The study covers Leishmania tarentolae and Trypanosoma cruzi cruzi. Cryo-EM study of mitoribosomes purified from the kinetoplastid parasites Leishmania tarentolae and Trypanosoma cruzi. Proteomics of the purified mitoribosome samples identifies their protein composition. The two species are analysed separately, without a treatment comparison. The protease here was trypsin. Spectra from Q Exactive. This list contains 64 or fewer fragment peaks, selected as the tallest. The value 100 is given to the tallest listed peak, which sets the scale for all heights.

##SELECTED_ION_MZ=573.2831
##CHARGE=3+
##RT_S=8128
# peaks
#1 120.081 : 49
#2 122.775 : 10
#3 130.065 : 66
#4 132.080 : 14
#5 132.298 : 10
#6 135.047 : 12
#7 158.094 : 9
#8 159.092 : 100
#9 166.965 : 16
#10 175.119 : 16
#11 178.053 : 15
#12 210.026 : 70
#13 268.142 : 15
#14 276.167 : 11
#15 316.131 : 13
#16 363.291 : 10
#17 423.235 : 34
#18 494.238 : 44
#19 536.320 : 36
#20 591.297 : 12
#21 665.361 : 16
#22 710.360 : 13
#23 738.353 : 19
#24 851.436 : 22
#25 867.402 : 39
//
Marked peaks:
| m/z | ion |
|---|---|
| 120.081 | immonium F |
| 158.094 | y1-NH3 |
| 159.092 | immonium W |
| 175.119 | y1 |
| 268.142 | b2 |
| 276.167 | y2 |
| 316.131 | int(EW) |
| 423.235 | y3 |
| 494.238 | b4 |
| 536.320 | y4 |
| 591.297 | b5 |
| 665.361 | y5 |
| 710.360 | a6 |
| 738.353 | b6 |
| 851.436 | y6 |
| 867.402 | b7 |
Candidate: (pyro)-QRPEPFEWELFTR
ID confidence: high, 99%
Other possibilities: none found
Mods: cyclisation to pyroglutamate on the N-terminus; Elemental formula: C81H112N20O22; Theoretical neutral mass: 1716.8260 Da; Precursor error: +0.9 ppm; Explained intensity: 67%; Cleavages seen: 10 of 12; Organism: Leishmania tarentolae